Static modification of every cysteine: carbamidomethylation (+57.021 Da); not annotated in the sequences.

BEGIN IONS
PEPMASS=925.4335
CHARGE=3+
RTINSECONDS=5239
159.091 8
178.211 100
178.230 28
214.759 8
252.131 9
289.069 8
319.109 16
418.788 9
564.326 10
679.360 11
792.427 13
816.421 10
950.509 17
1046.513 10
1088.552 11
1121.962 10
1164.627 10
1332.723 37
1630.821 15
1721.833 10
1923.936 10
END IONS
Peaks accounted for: Imm-W 159.091 | b3 319.109 | y3 564.326 | y4 679.360 | y5 792.427 | y7 950.509 | y9 1164.627 | y11 1332.723 | y16-NH3 1923.936
Best candidate: CSAIWSEDGCIYPATIASIDFK[GG]R (strong)
Modified residues: a diglycine remnant of ubiquitin on K22
Theoretical neutral mass: 2773.2840 Da
Error: -1.9 ppm
Intensity explained: 36%
Order not fixed by the main ion series: C1-A3, I4-Y12, P13-A14, T15-I16, A17-S18, F21-R23

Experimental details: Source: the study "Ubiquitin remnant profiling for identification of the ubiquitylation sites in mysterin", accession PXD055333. Sample organism: Homo sapiens. The sample: strain: HEK293T; material: cells; genotype: mysterin wild type overexpression; extract: K-ε-GG ubiquitin remnant peptide enrichment. The proteins underwent trypsin digestion. MS/MS on Orbitrap Fusion Lumos, fragmentation by HCD.